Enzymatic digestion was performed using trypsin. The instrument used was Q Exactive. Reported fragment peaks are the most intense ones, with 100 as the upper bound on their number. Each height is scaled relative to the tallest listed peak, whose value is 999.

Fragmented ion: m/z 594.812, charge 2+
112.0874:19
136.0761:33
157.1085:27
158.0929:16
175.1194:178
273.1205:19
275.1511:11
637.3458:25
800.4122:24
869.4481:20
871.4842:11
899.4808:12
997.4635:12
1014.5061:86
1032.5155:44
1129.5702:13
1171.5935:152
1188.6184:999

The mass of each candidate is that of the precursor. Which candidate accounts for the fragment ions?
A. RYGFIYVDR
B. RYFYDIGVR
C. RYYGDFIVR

Candidate A: RYGFIYVDR.

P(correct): 0.99
What each peak is: y1 (175.1194), y7 (869.4481), y8 (1032.5155), b5 (637.3458), b6 (800.4122), b7 (899.4808), b8 (1014.5061), y1-H2O (157.1085), y1-NH3 (158.0929), y2-NH3 (273.1205), a7 (871.4842), prec (1188.6184), R-NH3 immonium (112.0874), Y immonium (136.0761)